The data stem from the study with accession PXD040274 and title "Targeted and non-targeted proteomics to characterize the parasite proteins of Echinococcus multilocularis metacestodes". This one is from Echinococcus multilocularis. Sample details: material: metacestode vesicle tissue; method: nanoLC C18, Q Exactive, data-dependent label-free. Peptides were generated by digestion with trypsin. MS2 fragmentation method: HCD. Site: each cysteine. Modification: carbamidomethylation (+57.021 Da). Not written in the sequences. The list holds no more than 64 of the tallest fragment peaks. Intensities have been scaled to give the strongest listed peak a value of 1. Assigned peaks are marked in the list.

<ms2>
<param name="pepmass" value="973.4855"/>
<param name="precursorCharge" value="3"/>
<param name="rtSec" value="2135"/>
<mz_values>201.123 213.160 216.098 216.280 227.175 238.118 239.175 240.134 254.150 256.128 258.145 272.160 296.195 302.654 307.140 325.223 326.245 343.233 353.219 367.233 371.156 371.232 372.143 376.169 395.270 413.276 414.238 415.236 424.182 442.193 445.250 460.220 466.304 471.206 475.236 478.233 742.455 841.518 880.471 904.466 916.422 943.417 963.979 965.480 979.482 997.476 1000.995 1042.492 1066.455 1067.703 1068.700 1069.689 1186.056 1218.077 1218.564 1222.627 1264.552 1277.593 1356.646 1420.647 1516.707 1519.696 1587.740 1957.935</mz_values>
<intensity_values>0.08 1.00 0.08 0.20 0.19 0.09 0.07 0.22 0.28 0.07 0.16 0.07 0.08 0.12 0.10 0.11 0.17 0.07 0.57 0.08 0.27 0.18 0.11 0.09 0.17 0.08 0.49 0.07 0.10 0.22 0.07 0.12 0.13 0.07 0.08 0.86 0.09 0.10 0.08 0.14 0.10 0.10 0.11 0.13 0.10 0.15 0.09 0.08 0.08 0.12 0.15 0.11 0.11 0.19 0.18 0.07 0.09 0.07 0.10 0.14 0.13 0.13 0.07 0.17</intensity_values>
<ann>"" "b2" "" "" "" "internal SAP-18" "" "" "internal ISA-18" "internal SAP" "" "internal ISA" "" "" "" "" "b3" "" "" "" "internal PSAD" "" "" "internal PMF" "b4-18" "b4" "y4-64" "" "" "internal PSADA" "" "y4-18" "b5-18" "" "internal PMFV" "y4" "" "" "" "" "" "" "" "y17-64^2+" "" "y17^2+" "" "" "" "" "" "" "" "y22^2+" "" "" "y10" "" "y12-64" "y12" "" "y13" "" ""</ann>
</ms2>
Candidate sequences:
1. VIISAPSADAPMFVVGVNHEKYDPSM(+15.99)K - 0.90
Chemical formula: C130H204N32O40S2
Precursor mass error: -0.3 ppm
Share of listed intensity explained: 51%
From protein: Glyceraldehyde-3-phosphate dehydrogenase (EmuJ_000254600, A0A087W2E9)
Position in protein: 118-144
Species: Echinococcus multilocularis
Residues whose order the peaks leave open: V1-I2, P6-A10, P11-V14, G16-V17, N18-D23, P24-K27